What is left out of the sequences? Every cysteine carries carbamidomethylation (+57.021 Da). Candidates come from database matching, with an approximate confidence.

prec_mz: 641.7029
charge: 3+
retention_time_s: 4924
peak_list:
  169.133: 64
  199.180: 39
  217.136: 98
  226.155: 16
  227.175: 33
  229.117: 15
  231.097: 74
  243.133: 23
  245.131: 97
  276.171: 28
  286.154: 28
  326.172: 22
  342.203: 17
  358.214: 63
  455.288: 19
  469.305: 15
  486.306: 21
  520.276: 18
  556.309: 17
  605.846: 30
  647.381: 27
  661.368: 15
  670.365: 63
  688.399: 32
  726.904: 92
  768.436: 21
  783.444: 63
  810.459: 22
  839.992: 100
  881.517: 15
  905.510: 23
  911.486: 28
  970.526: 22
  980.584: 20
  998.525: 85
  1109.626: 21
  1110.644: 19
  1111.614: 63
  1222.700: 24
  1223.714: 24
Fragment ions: 199.18 int LL-CO, 217.14 a2, 226.16 int PK, 227.18 int LL, 229.12 int EV, 231.10 y2, 243.13 int LE, 245.13 b2, 342.20 int LEV, 358.21 b3, 455.29 int LLEV, 556.31 y10^2, 605.85 y11^2, 661.37 y12-H2O^2, 670.37 y12^2, 726.90 y13^2, 783.44 y14^2, 839.99 y15^2, 905.51 y16^2, 911.49 y8, 998.53 y9, 1111.61 y10
Proposed peptide: LMLLLEVISGERLPKPD
Est. probability: 0.99
Modified residues: none; Explained intensity: 71%; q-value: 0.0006; Protein's organism: Mus musculus; Measured neutral mass: 1922.087 Da; Peptide ends: one end was not made by the enzyme; Order taken from the database: G10-K15, P16-D17

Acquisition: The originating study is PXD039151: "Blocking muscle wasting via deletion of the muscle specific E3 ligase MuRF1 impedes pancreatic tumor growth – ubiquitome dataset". Sample origin: Mus musculus. The protease used was trypsin. Instrument and fragmentation method: Orbitrap Fusion Lumos, HCD.